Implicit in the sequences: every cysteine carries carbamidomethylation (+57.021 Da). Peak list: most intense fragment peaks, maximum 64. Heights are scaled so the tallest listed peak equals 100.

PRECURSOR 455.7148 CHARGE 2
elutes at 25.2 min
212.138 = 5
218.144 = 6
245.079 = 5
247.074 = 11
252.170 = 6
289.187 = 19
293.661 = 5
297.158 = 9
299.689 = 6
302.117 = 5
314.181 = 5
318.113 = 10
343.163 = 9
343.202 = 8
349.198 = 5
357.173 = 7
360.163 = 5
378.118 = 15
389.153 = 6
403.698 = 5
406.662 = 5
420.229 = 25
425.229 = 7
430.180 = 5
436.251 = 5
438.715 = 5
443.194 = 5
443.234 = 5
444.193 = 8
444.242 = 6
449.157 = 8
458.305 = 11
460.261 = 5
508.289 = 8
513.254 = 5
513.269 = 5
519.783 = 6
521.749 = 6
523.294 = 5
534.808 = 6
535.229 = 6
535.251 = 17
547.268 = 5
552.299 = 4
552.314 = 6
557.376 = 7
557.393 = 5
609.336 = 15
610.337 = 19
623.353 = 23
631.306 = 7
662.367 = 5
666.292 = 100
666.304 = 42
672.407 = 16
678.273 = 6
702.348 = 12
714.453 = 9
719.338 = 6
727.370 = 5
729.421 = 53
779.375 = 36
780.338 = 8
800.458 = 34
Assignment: MIMDMAAK
Estimated probability: 0.99
Modifications: none
Monoisotopic mass: 909.4122 Da
Error: +3.1 ppm
Explained intensity: 27%
Bond coverage: 5 of 7
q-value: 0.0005
Protein match: 2-isopropylmalate synthase (leuA, Q57BV2)
Precursor neutral mass: 909.415 Da
Residues whose order the peaks leave open: A6-K8
Marked peaks:
212.138 = 5 ?
218.144 = 6 ?
245.079 = 5 ?
247.074 = 11 ?
252.170 = 6 ?
289.187 = 19 y3
293.661 = 5 ?
297.158 = 9 ?
299.689 = 6 ?
302.117 = 5 ?
314.181 = 5 ?
318.113 = 10 ?
343.163 = 9 ?
343.202 = 8 ?
349.198 = 5 ?
357.173 = 7 ?
360.163 = 5 ?
378.118 = 15 ?
389.153 = 6 ?
403.698 = 5 ?
406.662 = 5 ?
420.229 = 25 y4
425.229 = 7 ?
430.180 = 5 ?
436.251 = 5 ?
438.715 = 5 ?
443.194 = 5 ?
443.234 = 5 ?
444.193 = 8 ?
444.242 = 6 ?
449.157 = 8 ?
458.305 = 11 ?
460.261 = 5 ?
508.289 = 8 ?
513.254 = 5 ?
513.269 = 5 ?
519.783 = 6 ?
521.749 = 6 ?
523.294 = 5 ?
534.808 = 6 ?
535.229 = 6 ?
535.251 = 17 y5
547.268 = 5 ?
552.299 = 4 ?
552.314 = 6 ?
557.376 = 7 ?
557.393 = 5 ?
609.336 = 15 ?
610.337 = 19 ?
623.353 = 23 ?
631.306 = 7 ?
662.367 = 5 ?
666.292 = 100 y6
666.304 = 42 ?
672.407 = 16 ?
678.273 = 6 ?
702.348 = 12 ?
714.453 = 9 ?
719.338 = 6 ?
727.370 = 5 ?
729.421 = 53 ?
779.375 = 36 y7
780.338 = 8 ?
800.458 = 34 ?

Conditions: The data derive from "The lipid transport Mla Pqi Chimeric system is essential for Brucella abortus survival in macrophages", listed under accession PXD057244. Taxon: Brucella abortus. The sample: material: cell lysate; extract: Strep-tag affinity pull-down of MpcA (MagStrep XT beads). Peptides were produced with trypsin as the protease. Data were collected on timsTOF Pro.